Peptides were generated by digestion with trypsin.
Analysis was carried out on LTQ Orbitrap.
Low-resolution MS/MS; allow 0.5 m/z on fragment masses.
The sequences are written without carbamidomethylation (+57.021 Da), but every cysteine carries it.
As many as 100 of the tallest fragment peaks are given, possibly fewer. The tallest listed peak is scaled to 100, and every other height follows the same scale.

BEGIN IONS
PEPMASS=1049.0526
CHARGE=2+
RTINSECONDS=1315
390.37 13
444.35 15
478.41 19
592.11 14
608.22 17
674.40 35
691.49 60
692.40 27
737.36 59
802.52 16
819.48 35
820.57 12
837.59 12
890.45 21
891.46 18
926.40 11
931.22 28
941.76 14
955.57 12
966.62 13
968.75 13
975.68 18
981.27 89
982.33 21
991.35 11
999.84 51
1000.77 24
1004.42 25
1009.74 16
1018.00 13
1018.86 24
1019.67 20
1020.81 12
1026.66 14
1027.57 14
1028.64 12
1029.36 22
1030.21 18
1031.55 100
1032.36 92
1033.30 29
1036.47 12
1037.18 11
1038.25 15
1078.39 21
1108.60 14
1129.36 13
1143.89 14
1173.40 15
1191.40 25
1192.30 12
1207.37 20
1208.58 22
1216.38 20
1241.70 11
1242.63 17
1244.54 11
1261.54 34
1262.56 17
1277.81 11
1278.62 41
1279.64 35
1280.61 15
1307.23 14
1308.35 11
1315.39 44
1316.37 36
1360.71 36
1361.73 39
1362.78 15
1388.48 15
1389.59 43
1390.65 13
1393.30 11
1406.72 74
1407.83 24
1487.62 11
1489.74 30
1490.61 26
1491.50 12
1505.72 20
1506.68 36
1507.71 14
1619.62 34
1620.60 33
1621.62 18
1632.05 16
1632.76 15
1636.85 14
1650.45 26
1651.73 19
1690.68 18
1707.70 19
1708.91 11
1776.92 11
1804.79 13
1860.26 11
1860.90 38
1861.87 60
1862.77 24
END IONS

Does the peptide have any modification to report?
No, none to report.

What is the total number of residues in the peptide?
The peptide has 20 residues.

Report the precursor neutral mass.
A neutral mass of 2096.091 Da follows from (m/z − 1.00728) × 2.

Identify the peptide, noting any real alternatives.
VHGLANVQAEELVEFASGVK
Match confidence: confident, 99%

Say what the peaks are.
y13: 1406.72
b7: 691.49
y7: 737.36
y19++: 999.84
y12: 1278.62
y18: 1860.90
b13: 1360.71
b7-NH3: 674.40
b8: 819.48
y12 isotope: 1279.64
y15: 1619.62
b12: 1261.54
y15 isotope: 1620.60
b14: 1489.74
y18++: 931.22
b7 isotope: 692.40
b14 isotope: 1490.61
y13 isotope: 1407.83
b9: 890.45
y14: 1505.72
b16: 1707.70
y6: 608.22
b12 isotope: 1262.56
b15: 1636.85
b8 isotope: 820.57
b17-H2O: 1776.92
b12-NH3: 1244.54